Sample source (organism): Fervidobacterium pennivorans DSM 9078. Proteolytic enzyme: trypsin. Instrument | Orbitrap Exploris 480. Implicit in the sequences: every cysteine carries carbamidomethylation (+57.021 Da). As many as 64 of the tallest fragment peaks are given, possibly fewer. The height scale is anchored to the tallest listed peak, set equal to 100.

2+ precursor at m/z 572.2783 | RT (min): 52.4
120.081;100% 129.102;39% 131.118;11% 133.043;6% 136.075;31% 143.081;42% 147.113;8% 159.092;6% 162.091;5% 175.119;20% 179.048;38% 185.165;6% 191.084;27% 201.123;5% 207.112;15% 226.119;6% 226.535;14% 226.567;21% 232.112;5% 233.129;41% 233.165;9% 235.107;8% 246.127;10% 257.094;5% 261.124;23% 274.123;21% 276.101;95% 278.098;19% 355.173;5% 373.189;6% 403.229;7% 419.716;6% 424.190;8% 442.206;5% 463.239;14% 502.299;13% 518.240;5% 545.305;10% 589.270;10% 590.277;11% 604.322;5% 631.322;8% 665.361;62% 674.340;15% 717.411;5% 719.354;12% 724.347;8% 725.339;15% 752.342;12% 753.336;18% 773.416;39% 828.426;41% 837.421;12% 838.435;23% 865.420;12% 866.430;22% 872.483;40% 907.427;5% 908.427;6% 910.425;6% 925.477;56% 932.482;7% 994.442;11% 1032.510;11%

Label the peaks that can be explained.
665.361 [y5]; 925.477 [y7]; 828.426 [y6]; 136.075 [Imm-Y]; 191.084 [a2]; 175.119 [y1]; 463.239 [y7++]; 502.299 [y4]; 403.229 [y3]

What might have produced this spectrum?
  SMPYYVVER (prob. 99%)

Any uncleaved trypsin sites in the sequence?
No, none.

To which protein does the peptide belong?
Nucleotide sugar dehydrogenase (Ferpe_0090, H9U9Q9), residues 302 to 310.